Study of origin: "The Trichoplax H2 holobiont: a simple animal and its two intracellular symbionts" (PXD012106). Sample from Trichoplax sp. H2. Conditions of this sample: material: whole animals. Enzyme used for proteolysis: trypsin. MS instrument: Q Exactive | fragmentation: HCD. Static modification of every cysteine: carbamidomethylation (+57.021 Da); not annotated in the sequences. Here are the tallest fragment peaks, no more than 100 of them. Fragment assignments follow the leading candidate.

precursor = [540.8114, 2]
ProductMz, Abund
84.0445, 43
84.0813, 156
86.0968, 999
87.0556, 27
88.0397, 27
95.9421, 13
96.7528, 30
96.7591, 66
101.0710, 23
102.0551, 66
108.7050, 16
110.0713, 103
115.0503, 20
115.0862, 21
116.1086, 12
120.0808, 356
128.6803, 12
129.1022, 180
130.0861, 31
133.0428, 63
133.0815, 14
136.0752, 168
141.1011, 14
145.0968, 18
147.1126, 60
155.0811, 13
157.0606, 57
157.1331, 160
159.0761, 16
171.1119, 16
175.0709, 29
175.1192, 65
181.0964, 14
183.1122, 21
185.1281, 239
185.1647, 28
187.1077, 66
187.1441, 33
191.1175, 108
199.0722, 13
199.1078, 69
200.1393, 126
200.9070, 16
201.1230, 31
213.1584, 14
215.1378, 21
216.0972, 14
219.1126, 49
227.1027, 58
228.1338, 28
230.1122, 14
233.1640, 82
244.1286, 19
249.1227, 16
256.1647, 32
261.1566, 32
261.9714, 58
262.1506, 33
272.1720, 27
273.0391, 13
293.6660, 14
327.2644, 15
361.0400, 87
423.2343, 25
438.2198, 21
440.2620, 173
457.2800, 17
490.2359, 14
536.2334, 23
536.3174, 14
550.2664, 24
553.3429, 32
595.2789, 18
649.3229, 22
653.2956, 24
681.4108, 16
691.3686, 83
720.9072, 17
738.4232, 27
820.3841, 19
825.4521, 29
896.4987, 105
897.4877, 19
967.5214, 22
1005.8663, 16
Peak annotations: 175.1192 -> y1+; 272.1720 -> y2+; 440.2620 -> y4+; 553.3429 -> y5+; 681.4108 -> y6+; 825.4521 -> y8+; 896.4987 -> y9+; 967.5214 -> y10+; 185.1281 -> b2+; 256.1647 -> b3+; 738.4232 -> b8+; 423.2343 -> y4-NH3+; 536.3174 -> y5-NH3+; 157.1331 -> a2+; 216.0972 -> int(ASG); 230.1122 -> int(AAS); 84.0445 -> imm Q-NH3; 86.0968 -> imm L/I; 101.0710 -> imm Q
Candidates:
1. IAASGQLPAPR (99%)
Error: -0.5 ppm
Explained intensity: 41%
Bond coverage: 9 of 10
Protein: Rab9 effector protein with kelch motifs (TRIADDRAFT_58524, B3S2Y0)
Neutral mass: 1079.608 Da